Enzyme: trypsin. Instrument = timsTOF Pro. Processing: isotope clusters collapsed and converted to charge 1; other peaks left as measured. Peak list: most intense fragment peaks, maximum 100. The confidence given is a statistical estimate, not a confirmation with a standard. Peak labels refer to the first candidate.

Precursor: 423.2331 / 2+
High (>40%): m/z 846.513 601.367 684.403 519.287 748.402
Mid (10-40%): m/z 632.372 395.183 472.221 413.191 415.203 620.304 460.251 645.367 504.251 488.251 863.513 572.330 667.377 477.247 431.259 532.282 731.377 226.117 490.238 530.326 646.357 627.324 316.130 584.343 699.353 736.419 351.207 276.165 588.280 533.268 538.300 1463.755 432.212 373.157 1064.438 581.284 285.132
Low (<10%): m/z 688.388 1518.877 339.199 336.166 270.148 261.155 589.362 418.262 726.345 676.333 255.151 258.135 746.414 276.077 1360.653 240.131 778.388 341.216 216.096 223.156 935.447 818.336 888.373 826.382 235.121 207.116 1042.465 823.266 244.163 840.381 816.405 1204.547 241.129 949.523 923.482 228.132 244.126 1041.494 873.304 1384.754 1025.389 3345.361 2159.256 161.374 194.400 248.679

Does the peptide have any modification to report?
Yes, the peptide has oxidation on M2.

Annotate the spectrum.
261.155: y2 +NK, 431.259: y4 +GL, 530.326: y5 +V, 601.367: y6 +A, 748.402: y7 +M[Oxidation], 316.130: b3 +PM[Oxidation]A, 415.203: b4 +V, 472.221: b5 +G, 699.353: b7 +LN, 244.126: y2-17, 584.343: y6-17, 684.403: y7-64, 731.377: y7-17, 228.132: int(AVG), 341.216: int(AVGL)

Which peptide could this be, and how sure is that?
PM[Oxidation]AVGLNK
Probability: 99%

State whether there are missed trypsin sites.
Missed cleavages: none.

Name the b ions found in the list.
b3, b4, b5 and b7.

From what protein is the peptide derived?
Large ribosomal subunit protein eL36 (Rpl36, P47964), residues 6 to 13.

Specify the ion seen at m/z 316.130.
m/z 316.130 is due to b3, that is, the first 3 residues (PMA), charge 1+.